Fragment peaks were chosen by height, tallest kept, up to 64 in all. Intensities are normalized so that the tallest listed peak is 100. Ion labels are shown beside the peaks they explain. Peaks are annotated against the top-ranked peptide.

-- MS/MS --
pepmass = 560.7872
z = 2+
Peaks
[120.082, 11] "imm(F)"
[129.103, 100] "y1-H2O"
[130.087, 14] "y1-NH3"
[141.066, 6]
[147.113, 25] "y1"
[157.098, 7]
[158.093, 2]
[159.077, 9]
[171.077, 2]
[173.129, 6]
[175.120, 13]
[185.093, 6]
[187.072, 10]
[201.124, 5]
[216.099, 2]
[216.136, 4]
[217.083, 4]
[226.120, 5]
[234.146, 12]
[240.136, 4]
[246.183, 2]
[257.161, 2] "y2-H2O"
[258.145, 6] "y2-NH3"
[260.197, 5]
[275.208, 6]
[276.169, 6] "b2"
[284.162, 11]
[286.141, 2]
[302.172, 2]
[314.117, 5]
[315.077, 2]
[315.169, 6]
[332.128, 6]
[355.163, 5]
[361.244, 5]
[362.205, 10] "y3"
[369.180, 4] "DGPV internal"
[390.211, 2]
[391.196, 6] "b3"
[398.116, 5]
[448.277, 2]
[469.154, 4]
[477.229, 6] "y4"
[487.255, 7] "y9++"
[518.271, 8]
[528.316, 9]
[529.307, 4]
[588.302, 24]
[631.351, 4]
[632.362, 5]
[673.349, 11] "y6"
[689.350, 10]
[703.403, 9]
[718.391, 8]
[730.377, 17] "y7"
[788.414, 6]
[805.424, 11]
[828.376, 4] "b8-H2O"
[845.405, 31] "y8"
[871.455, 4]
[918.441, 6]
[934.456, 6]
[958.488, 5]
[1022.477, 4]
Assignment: FKDGPVDSQK
Certainty: 99%
Not ruled out: none close
Formula: C49H77N13O17
Calculated monoisotopic mass: 1119.5560 Da
Precursor error: +3.4 ppm
Explained intensity: 47%
Bond coverage: 7 of 9
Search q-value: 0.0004
Protein: (DL)-glycerol-3-phosphatase 2 (GPP2, Q8VZP1)
Residues: 170-179

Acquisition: Sample: Arabidopsis thaliana. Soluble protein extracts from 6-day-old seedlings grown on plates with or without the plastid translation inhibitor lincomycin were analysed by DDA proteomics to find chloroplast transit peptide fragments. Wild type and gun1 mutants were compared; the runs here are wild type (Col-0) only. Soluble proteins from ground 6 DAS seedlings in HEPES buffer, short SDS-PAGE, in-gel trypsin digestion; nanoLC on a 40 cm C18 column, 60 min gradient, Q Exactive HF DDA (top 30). The sample: strain: Col-0; genotype: wild type; material: seedlings (cotyledons); treatment: lincomycin; time: 6 days after sowing; extract: soluble protein fraction. The enzyme used for digestion was trypsin.